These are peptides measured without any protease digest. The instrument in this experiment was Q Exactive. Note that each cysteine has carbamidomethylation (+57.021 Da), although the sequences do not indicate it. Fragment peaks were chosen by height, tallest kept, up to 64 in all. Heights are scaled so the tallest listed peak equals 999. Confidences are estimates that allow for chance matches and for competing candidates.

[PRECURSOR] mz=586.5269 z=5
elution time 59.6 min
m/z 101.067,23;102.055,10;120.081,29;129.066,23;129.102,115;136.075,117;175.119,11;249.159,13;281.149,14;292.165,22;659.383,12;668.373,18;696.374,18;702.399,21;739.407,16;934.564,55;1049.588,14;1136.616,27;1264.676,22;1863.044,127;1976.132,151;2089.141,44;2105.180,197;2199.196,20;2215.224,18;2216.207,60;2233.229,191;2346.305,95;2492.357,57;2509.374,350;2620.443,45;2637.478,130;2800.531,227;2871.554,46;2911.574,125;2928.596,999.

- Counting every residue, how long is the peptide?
  Residues: 23.

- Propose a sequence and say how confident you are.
  GAYKYIQELWRKKQSDVMRFLLR [0.99]

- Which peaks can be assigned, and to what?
  imm(E): 102.055
imm(F): 120.081
b2: 129.066
imm(Y): 136.075
y1: 175.119
YK internal: 292.165
y15(3+): 659.383
a6: 668.373
b6: 696.374
y16(3+): 702.399
y7: 934.564
y8: 1049.588
y9: 1136.616
y10: 1264.676
y14: 1863.044
y15: 1976.132
y16: 2105.180
y17-H2O: 2215.224
y17-NH3: 2216.207
y17: 2233.229
y18: 2346.305
y19-NH3: 2492.357
y19: 2509.374
y20-NH3: 2620.443
y20: 2637.478
y21: 2800.531
y22: 2871.554
parent: 2928.596